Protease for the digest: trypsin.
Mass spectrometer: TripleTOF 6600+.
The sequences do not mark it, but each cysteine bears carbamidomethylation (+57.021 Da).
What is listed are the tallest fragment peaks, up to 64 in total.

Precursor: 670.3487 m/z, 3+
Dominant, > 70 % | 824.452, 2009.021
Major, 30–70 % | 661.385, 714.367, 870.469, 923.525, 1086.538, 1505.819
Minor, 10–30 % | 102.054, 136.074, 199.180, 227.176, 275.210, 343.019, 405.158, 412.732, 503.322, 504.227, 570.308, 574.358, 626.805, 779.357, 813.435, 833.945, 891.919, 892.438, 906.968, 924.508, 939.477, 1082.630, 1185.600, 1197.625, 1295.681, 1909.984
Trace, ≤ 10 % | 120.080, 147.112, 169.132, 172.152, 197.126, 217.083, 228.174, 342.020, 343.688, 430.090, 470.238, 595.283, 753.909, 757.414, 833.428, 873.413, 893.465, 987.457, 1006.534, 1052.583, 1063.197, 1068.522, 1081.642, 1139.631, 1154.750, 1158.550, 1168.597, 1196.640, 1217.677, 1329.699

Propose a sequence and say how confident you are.
1. VPFCPIVGSEVYSAEVKK: near certain

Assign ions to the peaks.
immonium E at 102.054, immonium F at 120.080, immonium Y at 136.074, y1 at 147.112, a2 at 169.132, b2 at 197.126, int. SE at 217.083, y2 at 275.210, int. PFC at 405.158, y7²⁺ at 412.732, y4 at 503.322, b4 at 504.227, y10²⁺ at 570.308, y5 at 574.358, y6 at 661.385, b6 at 714.367, b7 at 813.435, y7 at 824.452, y15²⁺ at 833.428, b8 at 870.469, y16²⁺ at 906.968, y8 at 923.525, b9-H2O at 939.477, y9 at 1052.583, b10-H2O at 1068.522, b10 at 1086.538, b11 at 1185.600, y12 at 1295.681, y14 at 1505.819, y17 at 1909.984

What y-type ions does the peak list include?
y1, y2, y4, y5, y6, y7, y8, y9, y10, y12, y14, y15, y16 and y17.

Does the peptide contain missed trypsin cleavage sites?
1 missed: after K17.